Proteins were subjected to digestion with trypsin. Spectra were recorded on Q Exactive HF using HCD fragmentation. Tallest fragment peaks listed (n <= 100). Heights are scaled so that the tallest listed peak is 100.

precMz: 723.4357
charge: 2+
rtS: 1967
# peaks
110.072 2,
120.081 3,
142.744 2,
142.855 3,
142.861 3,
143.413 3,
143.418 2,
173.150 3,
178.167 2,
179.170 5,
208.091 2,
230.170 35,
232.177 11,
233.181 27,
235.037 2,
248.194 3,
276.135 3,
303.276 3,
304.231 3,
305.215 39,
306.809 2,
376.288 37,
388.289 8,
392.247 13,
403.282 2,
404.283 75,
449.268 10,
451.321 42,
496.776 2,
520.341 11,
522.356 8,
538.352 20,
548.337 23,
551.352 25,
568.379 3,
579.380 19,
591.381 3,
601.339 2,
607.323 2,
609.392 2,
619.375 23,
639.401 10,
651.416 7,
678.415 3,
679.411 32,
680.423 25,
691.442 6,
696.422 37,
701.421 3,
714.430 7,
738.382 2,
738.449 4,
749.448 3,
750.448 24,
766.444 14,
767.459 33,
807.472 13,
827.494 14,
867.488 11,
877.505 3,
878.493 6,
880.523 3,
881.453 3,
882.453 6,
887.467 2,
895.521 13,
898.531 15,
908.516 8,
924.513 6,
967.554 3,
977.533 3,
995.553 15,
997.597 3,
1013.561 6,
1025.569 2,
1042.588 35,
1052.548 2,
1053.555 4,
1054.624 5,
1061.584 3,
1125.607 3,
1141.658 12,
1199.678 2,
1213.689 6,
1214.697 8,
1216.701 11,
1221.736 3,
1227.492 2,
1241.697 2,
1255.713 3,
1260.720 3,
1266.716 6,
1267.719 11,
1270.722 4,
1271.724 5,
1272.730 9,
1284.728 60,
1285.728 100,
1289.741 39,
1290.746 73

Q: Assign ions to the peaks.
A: y1 = 451.321; y2 = 522.356; y3 = 579.380; y4 = 680.423; y5 = 827.494; y6 = 898.531; y7 = 997.597; y8 = 1054.624; b1 = 392.247; b2 = 449.268; b3 = 548.337; b4 = 619.375; b5 = 766.444; b6 = 867.488; b7 = 924.513; b8 = 995.553; y6-H2O = 880.523; b8-H2O = 977.533; a3 = 520.341; a4 = 591.381; a5 = 738.449; a8 = 967.554; p-H2O 2+ = 714.430; imm F = 120.081; whole tag = 305.215

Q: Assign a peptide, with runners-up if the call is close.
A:
- (+304.21)-SGVAFTGAK(+304.21) | secure

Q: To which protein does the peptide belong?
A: Thymidylate kinase (DTYMK, P23919), residues 101 to 109.

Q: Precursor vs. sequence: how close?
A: Calc. m/z 723.4340, error +2.3 ppm.